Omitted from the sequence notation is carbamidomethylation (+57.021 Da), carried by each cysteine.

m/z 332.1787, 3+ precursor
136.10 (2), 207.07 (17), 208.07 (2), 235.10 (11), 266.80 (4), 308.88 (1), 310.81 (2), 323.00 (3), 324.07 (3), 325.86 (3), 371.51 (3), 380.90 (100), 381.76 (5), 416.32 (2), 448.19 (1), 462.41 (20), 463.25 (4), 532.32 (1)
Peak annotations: y7 2+ = 380.90, y8 2+ = 462.41, a2 = 207.07, b2 = 235.10, y5 2+ = 266.80, immonium Y = 136.10, y5 = 532.32
Possible peptides: {"AYLDADKAK": "99%"}
Modifications: none
Monoisotopic mass: 993.5131 Da
Error: +1.2 ppm
Intensity explained: 85%
Bonds covered: 3 of 8
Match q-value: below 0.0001

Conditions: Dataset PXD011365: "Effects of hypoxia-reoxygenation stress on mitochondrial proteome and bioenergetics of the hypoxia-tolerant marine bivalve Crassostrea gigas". Material from Magallana gigas was analysed. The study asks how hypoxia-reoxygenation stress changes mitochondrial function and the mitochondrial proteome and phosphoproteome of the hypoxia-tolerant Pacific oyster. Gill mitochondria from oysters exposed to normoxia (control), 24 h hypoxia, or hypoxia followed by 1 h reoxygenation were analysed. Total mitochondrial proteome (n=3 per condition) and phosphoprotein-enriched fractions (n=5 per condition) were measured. Experimental condition: material: gill mitochondria; extract: phosphoprotein-enriched mitochondrial proteins. The proteins were cleaved with trypsin. The fragment scans are low resolution (about ±0.5 m/z).